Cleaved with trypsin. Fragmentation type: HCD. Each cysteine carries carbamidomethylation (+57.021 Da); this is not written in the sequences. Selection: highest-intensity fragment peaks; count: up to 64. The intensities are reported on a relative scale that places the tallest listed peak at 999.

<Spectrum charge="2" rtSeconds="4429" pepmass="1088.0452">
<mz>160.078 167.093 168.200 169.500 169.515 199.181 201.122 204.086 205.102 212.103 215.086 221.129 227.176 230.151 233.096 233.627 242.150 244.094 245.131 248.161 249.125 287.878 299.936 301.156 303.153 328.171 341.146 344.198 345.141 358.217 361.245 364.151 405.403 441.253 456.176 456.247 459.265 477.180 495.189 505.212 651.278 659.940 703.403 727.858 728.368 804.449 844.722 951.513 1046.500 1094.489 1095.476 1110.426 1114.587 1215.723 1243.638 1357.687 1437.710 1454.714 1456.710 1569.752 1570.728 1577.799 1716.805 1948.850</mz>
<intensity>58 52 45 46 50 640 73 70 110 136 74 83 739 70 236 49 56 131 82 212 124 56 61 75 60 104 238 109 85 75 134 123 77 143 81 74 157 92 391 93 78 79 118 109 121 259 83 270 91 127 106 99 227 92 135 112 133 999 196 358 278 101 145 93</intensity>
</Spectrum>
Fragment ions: 248.161 y(2) +TK; 361.245 y(3) +I; 703.403 y(6) +NEV; 804.449 y(7) +T; 951.513 y(8) +F; 1114.587 y(9) +Y; 1243.638 y(10) +E; 1357.687 y(11) +N; 1454.714 y(12) +P; 727.858 y(12)²⁺; 1569.752 y(13) +D; 1716.805 y(14) +F; 227.176 b(2) +II; 358.217 b(3) +M; 459.265 b(4) +T; 230.151 y(2)-H2O; 1437.710 y(12)-NH3; 441.253 b(4)-H2O; 199.181 a(2); 205.102 int. MT-CO; 212.103 int. PN; 215.086 int. MT-H2O; 221.129 int. TF-CO; 233.096 int. MT; 244.094 int. NE; 245.131 int. IM; 249.125 int. TF; 341.146 int. PNE; 345.141 int. TNE; 364.151 int. TFD; 456.176 int. DPNE; 456.247 int. NEVI; 495.189 int. MTFD; 651.278 int. PNEYF
First choice: IIMTFDPNEYFTNEVITK [firm]
Modified residues: none
Calculated mass: 2174.0606 Da
Precursor mass error: +7.0 ppm
Matched intensity: 72%
Cleavages seen: 13 of 17
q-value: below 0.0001
Precursor neutral mass: 2174.076 Da
Residues the ladder does not order: N13-V15, T17-K18